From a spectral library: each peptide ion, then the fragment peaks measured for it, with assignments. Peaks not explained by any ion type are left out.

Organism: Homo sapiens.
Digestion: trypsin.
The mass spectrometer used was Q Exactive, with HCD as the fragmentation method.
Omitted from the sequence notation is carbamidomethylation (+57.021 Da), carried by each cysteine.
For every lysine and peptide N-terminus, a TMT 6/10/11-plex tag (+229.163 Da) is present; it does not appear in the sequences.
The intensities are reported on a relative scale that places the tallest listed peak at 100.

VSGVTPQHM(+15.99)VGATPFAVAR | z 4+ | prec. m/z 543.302
(120.081,8) = imm. F | (143.118,8) = internal-AV-CO |
(158.092,12) = y1-NH3 | (171.113,8) = internal-AV |
(175.119,44) = y1 | (217.134,22) = internal-PF-CO |
(226.118,7) = internal-PQ | (229.129,14) = y2-NH3 |
(230.170,50) = intact tag | (245.128,13) = internal-PF |
(246.156,15) = y2 | (301.244,11) = a1 |
(316.166,15) = internal-PFA | (328.199,6) = y3-NH3 |
(329.238,23) = b1 | (330.695,16) = y6 2+ |
(345.224,20) = y3 | (363.178,9) = internal-PQH |
(416.261,70) = y4 | (445.297,8) = a3 |
(473.293,100) = b3 | (518.294,7) = b8 2+ |
(563.330,58) = y5 | (572.361,81) = b4 |
(660.383,61) = y6 | (673.415,26) = b5 |
(832.469,9) = y8 | (889.491,6) = y9 |
(898.519,17) = b7 | (988.558,7) = y10 |
(1035.578,7) = b8
Estimated confidence: 90%

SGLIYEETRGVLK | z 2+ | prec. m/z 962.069
(230.170,100) = intact tag | (289.207,8) = a1 |
(317.202,26) = b1 | (374.223,27) = b2 |
(376.276,38) = y1 | (459.312,42) = a3 |
(487.307,65) = b3 | (489.359,28) = y2 |
(572.396,10) = a4 | (600.391,48) = b4 |
(645.450,21) = y4 | (763.454,11) = b5 |
(774.437,10) = b12 2+ | (892.497,34) = b6 |
(902.598,27) = y6 | (953.061,29) = precursor-H2O 2+ |
(953.557,62) = precursor-NH3 2+ | (1031.642,19) = y7 |
(1323.746,35) = y9 | (1436.836,22) = y10
Estimated confidence: 99%